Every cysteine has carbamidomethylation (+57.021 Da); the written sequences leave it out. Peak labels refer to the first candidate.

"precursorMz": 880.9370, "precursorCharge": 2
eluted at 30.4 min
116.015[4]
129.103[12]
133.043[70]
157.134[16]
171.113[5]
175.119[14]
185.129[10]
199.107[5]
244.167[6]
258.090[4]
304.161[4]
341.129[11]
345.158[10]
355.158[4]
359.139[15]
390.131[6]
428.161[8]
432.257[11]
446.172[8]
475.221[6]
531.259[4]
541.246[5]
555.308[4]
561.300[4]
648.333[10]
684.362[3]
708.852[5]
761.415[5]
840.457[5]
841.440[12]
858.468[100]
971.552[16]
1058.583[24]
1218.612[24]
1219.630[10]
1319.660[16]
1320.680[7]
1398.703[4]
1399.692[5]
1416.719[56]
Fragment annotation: 175.119 (y1); 304.161 (y2); 432.257 (y3); 561.300 (y4); 648.333 (y5); 761.415 (y6); 858.468 (y7); 971.552 (y8); 1058.583 (y9); 1218.612 (y10); 1319.660 (y11); 1416.719 (y12); 708.852 (y12(2+)); 185.129 (b2); 345.158 (b3); 840.457 (y7-18); 841.440 (y7-17); 1398.703 (y12-18); 1399.692 (y12-17); 157.134 (a2); 171.113 (int. PT-28); 199.107 (int. PT); 258.090 (int. CP); 341.129 (int. CPT-18); 359.139 (int. CPT); 446.172 (int. PTCS); 133.043 (imm. C(cam))
Assignment: ALCPTCSLPLSEKER (confidence 99%)
Elemental formula: C73H125N21O25S2
Calculated monoisotopic mass: 1759.8597 Da
Share of listed intensity explained: 86%
Bond coverage: 13 of 14
Order not fixed by the main ion series: A1-L2

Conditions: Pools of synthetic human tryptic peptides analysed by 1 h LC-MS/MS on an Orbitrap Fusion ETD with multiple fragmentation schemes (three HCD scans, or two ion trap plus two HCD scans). Sample details: run type: standard. For these spectra the fragmentation method was HCD. Material: synthetic peptides.